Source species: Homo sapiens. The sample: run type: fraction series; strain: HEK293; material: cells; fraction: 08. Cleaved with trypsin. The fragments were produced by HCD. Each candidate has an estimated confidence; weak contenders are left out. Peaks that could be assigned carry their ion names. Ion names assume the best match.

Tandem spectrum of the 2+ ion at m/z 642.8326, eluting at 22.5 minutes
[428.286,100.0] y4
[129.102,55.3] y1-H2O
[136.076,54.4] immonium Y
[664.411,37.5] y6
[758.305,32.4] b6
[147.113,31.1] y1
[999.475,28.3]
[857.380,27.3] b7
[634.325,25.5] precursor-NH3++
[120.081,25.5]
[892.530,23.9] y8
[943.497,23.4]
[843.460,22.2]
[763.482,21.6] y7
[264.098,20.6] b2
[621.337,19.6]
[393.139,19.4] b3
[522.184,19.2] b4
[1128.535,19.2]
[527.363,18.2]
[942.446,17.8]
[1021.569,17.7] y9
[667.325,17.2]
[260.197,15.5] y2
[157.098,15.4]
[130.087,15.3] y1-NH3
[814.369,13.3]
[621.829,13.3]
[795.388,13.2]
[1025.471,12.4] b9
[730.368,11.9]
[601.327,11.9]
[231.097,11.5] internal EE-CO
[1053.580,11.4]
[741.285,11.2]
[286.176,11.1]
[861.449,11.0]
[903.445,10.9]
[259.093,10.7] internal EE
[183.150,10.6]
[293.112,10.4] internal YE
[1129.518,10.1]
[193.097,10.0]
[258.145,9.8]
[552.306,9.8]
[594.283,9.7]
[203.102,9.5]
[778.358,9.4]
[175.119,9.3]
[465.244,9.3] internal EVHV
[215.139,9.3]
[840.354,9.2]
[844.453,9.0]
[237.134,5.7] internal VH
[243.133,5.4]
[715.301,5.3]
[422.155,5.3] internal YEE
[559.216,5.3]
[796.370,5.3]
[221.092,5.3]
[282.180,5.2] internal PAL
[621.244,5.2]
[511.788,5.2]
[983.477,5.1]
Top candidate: [Carbamyl]-GYEEVHVPALK
Probability: 99%
Mods: carbamylation on the N-terminus
Calculated mass: 1283.6510 Da
Bonds covered: 8 of 10
Protein match: U5 small nuclear ribonucleoprotein 200 kDa helicase (SNRNP200, O75643)
Protein's organism: Homo sapiens